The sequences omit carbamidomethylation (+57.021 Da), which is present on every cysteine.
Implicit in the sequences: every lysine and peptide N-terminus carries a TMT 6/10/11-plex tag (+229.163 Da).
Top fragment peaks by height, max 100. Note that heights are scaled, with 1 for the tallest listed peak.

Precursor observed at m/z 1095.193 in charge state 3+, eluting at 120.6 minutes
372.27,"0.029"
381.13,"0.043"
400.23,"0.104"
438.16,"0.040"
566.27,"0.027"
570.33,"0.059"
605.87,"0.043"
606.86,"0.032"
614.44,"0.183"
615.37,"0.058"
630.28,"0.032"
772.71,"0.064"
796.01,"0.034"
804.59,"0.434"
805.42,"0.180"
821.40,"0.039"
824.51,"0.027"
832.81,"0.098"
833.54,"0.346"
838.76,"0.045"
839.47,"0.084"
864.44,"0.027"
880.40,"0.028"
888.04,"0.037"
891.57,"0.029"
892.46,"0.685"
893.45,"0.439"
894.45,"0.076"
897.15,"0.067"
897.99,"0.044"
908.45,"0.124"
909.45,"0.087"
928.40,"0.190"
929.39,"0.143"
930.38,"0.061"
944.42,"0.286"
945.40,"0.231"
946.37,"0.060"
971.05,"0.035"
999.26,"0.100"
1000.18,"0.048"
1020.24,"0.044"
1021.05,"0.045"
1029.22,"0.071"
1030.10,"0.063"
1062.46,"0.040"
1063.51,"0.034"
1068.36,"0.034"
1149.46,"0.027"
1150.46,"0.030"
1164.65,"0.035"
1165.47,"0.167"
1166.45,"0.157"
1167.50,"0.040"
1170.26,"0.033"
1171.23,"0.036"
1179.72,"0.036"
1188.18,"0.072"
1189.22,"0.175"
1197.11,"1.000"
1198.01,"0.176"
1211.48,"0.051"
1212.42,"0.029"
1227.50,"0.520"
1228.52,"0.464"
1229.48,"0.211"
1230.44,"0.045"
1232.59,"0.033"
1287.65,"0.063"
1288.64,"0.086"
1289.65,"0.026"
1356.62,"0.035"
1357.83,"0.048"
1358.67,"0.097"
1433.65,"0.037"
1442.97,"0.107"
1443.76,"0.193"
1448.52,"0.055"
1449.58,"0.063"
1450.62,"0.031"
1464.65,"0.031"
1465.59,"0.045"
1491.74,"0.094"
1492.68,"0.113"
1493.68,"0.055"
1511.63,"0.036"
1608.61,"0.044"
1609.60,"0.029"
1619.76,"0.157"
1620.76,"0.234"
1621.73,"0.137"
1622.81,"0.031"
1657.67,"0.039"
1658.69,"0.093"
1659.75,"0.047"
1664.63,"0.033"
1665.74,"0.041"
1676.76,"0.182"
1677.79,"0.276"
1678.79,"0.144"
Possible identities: unassigned
Observed mass: 3282.557 Da

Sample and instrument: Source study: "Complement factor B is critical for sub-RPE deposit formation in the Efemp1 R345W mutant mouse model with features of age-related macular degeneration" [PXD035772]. Sampled organism(s): Mus musculus. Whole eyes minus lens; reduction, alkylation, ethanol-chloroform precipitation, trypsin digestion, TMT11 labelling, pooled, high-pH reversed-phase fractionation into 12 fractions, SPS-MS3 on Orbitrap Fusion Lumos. The digestion used trypsin. Setup: Orbitrap Fusion Lumos, CID. MS2 resolution: low (0.5 m/z tolerance).